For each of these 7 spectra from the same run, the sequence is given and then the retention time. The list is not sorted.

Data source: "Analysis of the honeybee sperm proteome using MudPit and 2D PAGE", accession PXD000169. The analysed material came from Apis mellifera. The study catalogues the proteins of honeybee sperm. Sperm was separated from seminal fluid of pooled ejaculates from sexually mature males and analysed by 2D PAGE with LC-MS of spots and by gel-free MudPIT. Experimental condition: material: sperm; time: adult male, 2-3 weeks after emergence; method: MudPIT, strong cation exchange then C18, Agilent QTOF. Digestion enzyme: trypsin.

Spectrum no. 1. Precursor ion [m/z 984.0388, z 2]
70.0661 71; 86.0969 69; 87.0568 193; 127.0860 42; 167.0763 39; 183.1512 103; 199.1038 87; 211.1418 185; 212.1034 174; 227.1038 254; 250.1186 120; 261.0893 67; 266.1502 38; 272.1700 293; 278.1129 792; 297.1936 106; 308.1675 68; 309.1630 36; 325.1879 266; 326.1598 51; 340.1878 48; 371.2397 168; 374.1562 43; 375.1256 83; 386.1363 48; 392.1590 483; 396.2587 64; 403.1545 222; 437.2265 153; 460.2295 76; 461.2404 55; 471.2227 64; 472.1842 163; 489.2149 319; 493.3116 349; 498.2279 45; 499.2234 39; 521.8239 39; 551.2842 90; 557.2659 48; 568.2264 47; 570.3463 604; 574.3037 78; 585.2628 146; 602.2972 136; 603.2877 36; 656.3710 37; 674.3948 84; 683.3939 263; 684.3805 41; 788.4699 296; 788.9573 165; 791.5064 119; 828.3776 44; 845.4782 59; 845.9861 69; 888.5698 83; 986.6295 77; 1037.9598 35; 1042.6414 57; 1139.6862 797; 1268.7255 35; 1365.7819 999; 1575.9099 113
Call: NYNPLPEPGPPPPIIVPR
How sure: 99%
Peak annotations: {"Imm-P": 70.0661, "Imm-L/I": 86.0969, "a(1)": 87.0568, "int. PL-CO": 183.1512, "int. PE-CO": 199.1038, "int. PL": 211.1418, "int. NP": 212.1034, "int. PE": 227.1038, "a(2)": 250.1186, "b(2)-NH3": 261.0893, "y(2)": 272.1700, "b(2)": 278.1129, "int. NPL": 325.1879, "int. LPE": 340.1878, "y(3)": 371.2397, "b(3)-NH3": 375.1256, "b(3)": 392.1590, "b(4)-NH3": 472.1842, "b(4)": 489.2149, "y(9)(2+)": 493.3116, "y(10)(2+)": 521.8239, "y(11)(2+)": 570.3463, "a(5)": 574.3037, "b(5)-NH3": 585.2628, "b(5)": 602.2972, "y(13)-H2O(2+)": 674.3948, "y(13)(2+)": 683.3939, "y(15)(2+)": 788.4699, "y(7)": 791.5064, "b(7)": 828.3776, "y(16)(2+)": 845.4782, "y(16)(2+) M+1": 845.9861, "y(8)": 888.5698, "y(10)": 1042.6414, "y(11)": 1139.6862, "y(12)": 1268.7255, "y(13)": 1365.7819, "y(15)": 1575.9099}
RT (min): 23.4

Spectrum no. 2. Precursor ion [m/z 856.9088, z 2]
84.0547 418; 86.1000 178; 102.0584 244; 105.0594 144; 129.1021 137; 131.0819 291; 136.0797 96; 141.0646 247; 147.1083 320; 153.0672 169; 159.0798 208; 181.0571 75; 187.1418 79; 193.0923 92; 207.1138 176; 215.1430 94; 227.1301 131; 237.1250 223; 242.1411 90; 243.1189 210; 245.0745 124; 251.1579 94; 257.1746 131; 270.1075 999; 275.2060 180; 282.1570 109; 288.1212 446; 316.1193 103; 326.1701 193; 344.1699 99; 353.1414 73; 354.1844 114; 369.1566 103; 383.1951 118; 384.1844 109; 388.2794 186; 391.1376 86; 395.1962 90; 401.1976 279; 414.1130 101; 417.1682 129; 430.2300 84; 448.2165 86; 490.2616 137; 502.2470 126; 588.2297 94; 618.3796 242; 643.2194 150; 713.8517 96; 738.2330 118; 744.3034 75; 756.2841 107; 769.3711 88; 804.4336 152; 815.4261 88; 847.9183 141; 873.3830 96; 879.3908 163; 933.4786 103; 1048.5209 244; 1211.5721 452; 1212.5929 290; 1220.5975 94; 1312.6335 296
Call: GTELTYDEADTELKK
How sure: 99%
Peak annotations: {"y(1)-H2O": 129.1021, "a(2)": 131.0819, "b(2)-H2O": 141.0646, "y(1)": 147.1083, "b(2)": 159.0798, "int. DE": 245.0745, "b(3)-H2O": 270.1075, "y(2)": 275.2060, "b(3)": 288.1212, "b(4)-H2O": 383.1951, "y(3)": 388.2794, "b(4)": 401.1976, "b(5)": 502.2470, "y(5)": 618.3796, "y(13)-NH3(2+)": 769.3711, "y(7)": 804.4336, "p-H2O(2+)": 847.9183, "y(8)": 933.4786, "y(9)": 1048.5209, "y(10)": 1211.5721, "y(10) M+1": 1212.5929, "y(11)": 1312.6335}
RT (min): 10.4

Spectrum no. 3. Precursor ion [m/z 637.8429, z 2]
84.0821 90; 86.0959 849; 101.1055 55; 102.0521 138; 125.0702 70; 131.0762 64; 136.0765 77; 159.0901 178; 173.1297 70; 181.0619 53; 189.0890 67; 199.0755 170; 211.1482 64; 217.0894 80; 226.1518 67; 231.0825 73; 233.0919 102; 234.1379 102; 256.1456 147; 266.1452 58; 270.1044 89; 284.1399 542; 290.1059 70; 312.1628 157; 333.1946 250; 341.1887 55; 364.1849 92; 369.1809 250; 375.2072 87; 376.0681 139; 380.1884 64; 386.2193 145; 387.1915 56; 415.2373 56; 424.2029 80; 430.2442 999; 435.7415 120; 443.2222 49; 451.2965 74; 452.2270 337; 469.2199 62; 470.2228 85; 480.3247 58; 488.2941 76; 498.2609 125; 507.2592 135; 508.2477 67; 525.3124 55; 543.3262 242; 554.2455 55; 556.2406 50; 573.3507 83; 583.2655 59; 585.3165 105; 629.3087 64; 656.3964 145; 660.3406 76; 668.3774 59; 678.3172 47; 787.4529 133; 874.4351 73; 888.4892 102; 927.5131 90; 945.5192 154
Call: ESLGTMLLPWK
How sure: 99%
Peak annotations: {"Imm-K-NH3": 84.0821, "Imm-L/I": 86.0959, "Imm-K": 101.1055, "a(1)": 102.0521, "Imm-W": 159.0901, "a(2)": 189.0890, "b(2)-H2O": 199.0755, "int. LP": 211.1482, "b(2)": 217.0894, "int. TM": 233.0919, "int. PW-CO": 256.1456, "int. PW": 284.1399, "b(3)-H2O": 312.1628, "y(2)": 333.1946, "b(4)-H2O": 369.1809, "b(4)": 387.1915, "y(3)": 430.2442, "y(7)-H2O(2+)": 435.7415, "b(5)-H2O": 470.2228, "y(4)-H2O": 525.3124, "y(4)": 543.3262, "p-NH3(2+)": 629.3087, "y(5)": 656.3964, "y(6)": 787.4529, "y(7)": 888.4892, "y(8)-H2O": 927.5131, "y(8)": 945.5192}
RT (min): 26.0

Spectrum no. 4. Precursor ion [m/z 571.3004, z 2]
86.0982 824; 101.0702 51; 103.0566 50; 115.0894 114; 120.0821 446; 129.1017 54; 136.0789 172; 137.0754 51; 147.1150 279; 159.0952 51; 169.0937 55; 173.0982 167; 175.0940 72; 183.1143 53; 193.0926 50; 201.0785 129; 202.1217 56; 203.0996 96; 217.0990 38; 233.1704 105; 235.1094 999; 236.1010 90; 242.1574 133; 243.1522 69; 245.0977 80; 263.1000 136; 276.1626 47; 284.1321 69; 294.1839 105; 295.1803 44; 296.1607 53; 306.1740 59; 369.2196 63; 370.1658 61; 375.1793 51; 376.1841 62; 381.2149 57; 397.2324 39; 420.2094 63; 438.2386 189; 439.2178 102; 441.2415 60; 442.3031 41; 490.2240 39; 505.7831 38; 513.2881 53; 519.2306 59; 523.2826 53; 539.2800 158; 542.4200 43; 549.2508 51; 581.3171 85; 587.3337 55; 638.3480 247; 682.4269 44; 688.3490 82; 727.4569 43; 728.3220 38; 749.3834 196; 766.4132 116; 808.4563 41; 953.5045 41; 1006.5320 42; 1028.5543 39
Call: DFLQVTGSFK
How sure: 99%
Peak annotations: {"Imm-L/I": 86.0982, "Imm-Q": 101.0702, "Imm-F": 120.0821, "y(1)-H2O": 129.1017, "y(1)": 147.1150, "a(2)": 235.1094, "b(2)-H2O": 245.0977, "b(2)": 263.1000, "y(2)": 294.1839, "b(3)": 376.1841, "y(3)": 381.2149, "y(4)-H2O": 420.2094, "y(4)": 438.2386, "y(5)": 539.2800, "y(6)": 638.3480, "y(7)-NH3": 749.3834, "y(7)": 766.4132}
RT (min): 18.8

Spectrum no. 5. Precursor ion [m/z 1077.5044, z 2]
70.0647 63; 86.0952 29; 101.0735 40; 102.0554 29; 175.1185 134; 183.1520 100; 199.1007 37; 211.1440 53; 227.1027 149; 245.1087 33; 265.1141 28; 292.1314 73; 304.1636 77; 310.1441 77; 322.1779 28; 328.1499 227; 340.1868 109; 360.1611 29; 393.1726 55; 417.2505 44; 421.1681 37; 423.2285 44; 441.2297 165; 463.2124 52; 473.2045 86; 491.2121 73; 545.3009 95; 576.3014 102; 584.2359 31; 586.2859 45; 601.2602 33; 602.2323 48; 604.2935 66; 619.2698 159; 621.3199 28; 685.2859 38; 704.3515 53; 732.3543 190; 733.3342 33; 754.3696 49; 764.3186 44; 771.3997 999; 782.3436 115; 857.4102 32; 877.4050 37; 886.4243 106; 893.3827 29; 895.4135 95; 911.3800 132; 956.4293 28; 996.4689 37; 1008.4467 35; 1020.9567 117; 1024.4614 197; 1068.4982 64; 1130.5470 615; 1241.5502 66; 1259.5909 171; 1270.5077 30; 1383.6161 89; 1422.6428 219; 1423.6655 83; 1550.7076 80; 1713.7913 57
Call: IPETYQYEPFDPEQLER
How sure: 99%
Peak annotations: {"Imm-P": 70.0647, "Imm-L/I": 86.0952, "Imm-Q": 101.0735, "Imm-E": 102.0554, "y(1)": 175.1185, "a(2)": 183.1520, "b(2)": 211.1440, "int. PE": 227.1027, "int. TY": 265.1141, "int. YQ": 292.1314, "y(2)": 304.1636, "int. PET-H2O": 310.1441, "b(3)-H2O": 322.1779, "int. PET": 328.1499, "b(3)": 340.1868, "int. PFD": 360.1611, "int. TYQ": 393.1726, "y(3)": 417.2505, "int. QYE": 421.1681, "b(4)-H2O": 423.2285, "b(4)": 441.2297, "int. PETY": 491.2121, "y(4)": 545.3009, "a(5)": 576.3014, "int. YQYE": 584.2359, "b(5)-H2O": 586.2859, "b(5)": 604.2935, "int. PETYQ": 619.2698, "a(6)": 704.3515, "b(6)": 732.3543, "y(6)-NH3": 754.3696, "y(6)": 771.3997, "int. PETYQY": 782.3436, "y(13)(2+)": 857.4102, "b(7)-H2O": 877.4050, "y(7)": 886.4243, "b(7)": 895.4135, "a(8)": 996.4689, "y(16)(2+)": 1020.9567, "b(8)": 1024.4614, "p-H2O(2+)": 1068.4982, "y(9)": 1130.5470, "y(10)-H2O": 1241.5502, "y(10)": 1259.5909, "b(11)": 1383.6161, "y(11)": 1422.6428, "y(11) M+1": 1423.6655, "y(12)": 1550.7076, "y(13)": 1713.7913}
RT (min): 20.3

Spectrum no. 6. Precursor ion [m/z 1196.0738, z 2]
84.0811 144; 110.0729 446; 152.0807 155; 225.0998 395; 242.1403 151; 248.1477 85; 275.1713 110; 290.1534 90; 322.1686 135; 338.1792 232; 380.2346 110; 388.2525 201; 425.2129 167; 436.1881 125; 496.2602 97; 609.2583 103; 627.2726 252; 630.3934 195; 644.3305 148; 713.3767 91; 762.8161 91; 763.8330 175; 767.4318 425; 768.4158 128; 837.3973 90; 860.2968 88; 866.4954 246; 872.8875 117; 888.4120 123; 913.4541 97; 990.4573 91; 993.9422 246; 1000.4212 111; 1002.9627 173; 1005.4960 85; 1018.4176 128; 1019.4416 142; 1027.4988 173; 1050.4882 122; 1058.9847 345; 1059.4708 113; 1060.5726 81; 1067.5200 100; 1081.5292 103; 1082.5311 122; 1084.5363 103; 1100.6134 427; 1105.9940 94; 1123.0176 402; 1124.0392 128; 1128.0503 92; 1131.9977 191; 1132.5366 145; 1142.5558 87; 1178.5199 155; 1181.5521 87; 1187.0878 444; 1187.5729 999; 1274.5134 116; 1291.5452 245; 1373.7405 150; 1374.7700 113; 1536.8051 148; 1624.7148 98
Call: HSISSDNNYWSPHVHELLQK
How sure: 99%
Peak annotations: {"Imm-K-NH3": 84.0811, "Imm-H": 110.0729, "b(2)": 225.0998, "y(2)": 275.1713, "b(3)": 338.1792, "y(3)": 388.2525, "b(4)": 425.2129, "b(6)-H2O": 609.2583, "b(6)": 627.2726, "y(5)": 630.3934, "int. PHVHEL": 713.3767, "y(6)": 767.4318, "y(7)": 866.4954, "b(15)-NH3(2+)": 872.8875, "b(17)-NH3(2+)": 993.9422, "b(9)-H2O": 1000.4212, "b(9)": 1018.4176, "y(17)(2+)": 1027.4988, "b(18)-NH3(2+)": 1050.4882, "b(18)(2+)": 1058.9847, "b(18)(2+) M+1": 1059.4708, "y(9)": 1100.6134, "b(19)(2+)": 1123.0176, "p-H2O(2+)": 1187.0878, "p-NH3(2+)": 1187.5729, "b(11)-NH3": 1274.5134, "b(11)": 1291.5452, "y(11)": 1373.7405, "y(12)": 1536.8051, "b(14)": 1624.7148}
RT (min): 15.0

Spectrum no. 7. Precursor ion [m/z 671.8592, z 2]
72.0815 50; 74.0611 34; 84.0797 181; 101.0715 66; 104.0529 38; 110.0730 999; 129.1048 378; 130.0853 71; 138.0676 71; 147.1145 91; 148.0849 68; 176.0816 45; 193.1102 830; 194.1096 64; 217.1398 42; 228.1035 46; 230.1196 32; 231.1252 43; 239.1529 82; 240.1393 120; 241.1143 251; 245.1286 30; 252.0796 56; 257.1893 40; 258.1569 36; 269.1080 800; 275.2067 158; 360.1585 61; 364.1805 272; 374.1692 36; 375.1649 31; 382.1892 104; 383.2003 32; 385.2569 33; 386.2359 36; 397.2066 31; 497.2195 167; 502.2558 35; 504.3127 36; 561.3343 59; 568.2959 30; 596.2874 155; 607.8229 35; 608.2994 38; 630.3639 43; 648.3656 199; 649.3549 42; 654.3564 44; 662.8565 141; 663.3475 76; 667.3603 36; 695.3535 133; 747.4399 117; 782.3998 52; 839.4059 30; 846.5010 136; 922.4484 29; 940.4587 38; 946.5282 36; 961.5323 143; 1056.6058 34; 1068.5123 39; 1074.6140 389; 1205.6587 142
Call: HMLDVVSGTQKK
How sure: 99%
Peak annotations: {"Imm-V": 72.0815, "Imm-T": 74.0611, "Imm-K-NH3": 84.0797, "Imm-Q": 101.0715, "Imm-M": 104.0529, "Imm-H": 110.0730, "y(1)-H2O": 129.1048, "y(1)-NH3": 130.0853, "y(1)": 147.1145, "int. ML-CO": 217.1398, "a(2)": 241.1143, "int. ML": 245.1286, "b(2)": 269.1080, "y(2)": 275.2067, "int. MLD": 360.1585, "b(3)-H2O": 364.1805, "int. SGTQ": 374.1692, "b(3)": 382.1892, "y(3)-H2O": 385.2569, "y(3)-NH3": 386.2359, "b(4)": 497.2195, "y(4)": 504.3127, "y(5)": 561.3343, "a(5)": 568.2959, "b(5)": 596.2874, "y(6)-H2O": 630.3639, "y(6)": 648.3656, "p-H2O(2+)": 662.8565, "p-NH3(2+)": 663.3475, "a(6)": 667.3603, "b(6)": 695.3535, "y(7)": 747.4399, "b(7)": 782.3998, "b(8)": 839.4059, "y(8)": 846.5010, "b(9)-H2O": 922.4484, "b(9)": 940.4587, "y(9)": 961.5323, "y(10)-H2O": 1056.6058, "b(10)": 1068.5123, "y(10)": 1074.6140, "y(11)": 1205.6587}
RT (min): 8.2